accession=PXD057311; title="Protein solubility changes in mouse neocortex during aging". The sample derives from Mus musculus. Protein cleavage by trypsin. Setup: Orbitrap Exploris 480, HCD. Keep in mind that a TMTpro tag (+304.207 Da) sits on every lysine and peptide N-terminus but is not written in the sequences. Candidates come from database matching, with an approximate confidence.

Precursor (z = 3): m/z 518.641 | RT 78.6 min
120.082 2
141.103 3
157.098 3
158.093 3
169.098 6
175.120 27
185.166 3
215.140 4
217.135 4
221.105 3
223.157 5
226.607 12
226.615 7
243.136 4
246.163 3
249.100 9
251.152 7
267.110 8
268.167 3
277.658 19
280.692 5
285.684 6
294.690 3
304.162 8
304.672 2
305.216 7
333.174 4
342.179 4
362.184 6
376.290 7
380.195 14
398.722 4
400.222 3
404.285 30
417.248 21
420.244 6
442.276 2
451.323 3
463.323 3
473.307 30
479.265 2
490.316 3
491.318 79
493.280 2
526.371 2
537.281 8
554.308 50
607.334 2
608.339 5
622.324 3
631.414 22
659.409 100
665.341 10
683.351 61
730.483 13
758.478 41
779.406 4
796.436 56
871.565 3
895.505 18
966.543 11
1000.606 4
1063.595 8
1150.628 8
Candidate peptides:
- VSPAVIEHLER | near certain, 99%
Molecular formula: C63[13C]7H117N17[15N]2O20 | Bond coverage: 10 of 10 | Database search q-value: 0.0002 | Protein: Glutamyl-tRNA(Gln) amidotransferase subunit C, mitochondrial (Gatc, Q8CBY0) | Organism: Mus musculus
Assignments: {"y1 +R": 175.120, "y2 +E": 304.162, "y3 +L": 417.248, "y4 +H": 554.308, "y4^2": 277.658, "y5 +E": 683.351, "y5^2": 342.179, "y6 +I": 796.436, "y6^2": 398.722, "y7 +V": 895.505, "y8 +A": 966.543, "y9 +P": 1063.595, "y10 +S": 1150.628, "b1 +V": 404.285, "b2 +S": 491.318, "b4 +PA": 659.409, "b5 +V": 758.478, "b6 +I": 871.565, "b7 +E": 1000.606, "y1-NH3": 158.093, "y3-NH3": 400.222, "y4-NH3": 537.281, "y5-H2O": 665.341, "y5-H2O^2": 333.174, "y6-NH3": 779.406, "b2-H2O": 473.307, "a1": 376.290, "a2": 463.323, "a4": 631.414, "a5": 730.483, "int PA-CO": 141.103, "int PA": 169.098, "int IE-CO": 215.140, "int HL-CO": 223.157, "int IE": 243.136, "int EH-H2O": 249.100, "int HL": 251.152, "int EH": 267.110, "int PAV": 268.167, "int IEH-H2O": 362.184, "int IEH": 380.195, "int VIEH": 479.265, "int IEHL": 493.280, "tag ion": 305.216}